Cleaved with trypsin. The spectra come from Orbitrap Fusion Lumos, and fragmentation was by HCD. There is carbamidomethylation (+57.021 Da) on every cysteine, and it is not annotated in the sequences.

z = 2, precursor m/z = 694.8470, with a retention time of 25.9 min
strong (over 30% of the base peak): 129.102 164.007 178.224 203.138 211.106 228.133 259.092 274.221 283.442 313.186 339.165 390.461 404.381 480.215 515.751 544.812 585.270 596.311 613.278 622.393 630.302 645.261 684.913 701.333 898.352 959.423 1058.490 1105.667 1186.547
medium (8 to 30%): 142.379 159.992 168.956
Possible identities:
  GQKGMQAEEVQIA	90%
Modified residues: none
Chemical formula: C57H97N17O21S
Theoretical neutral mass: 1387.6766 Da
Share of listed intensity explained: 44%
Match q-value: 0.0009
Precursor neutral mass: 1387.679 Da
Residues whose order the peaks leave open: G1-Q6, I12-A13
Explained peaks:
203.138	y2
313.186	y3-H2O
480.215	b9++
585.270	b11-NH3++
613.278	b6-NH3
630.302	b6
701.333	b7
959.423	b9
1058.490	b10
1186.547	b11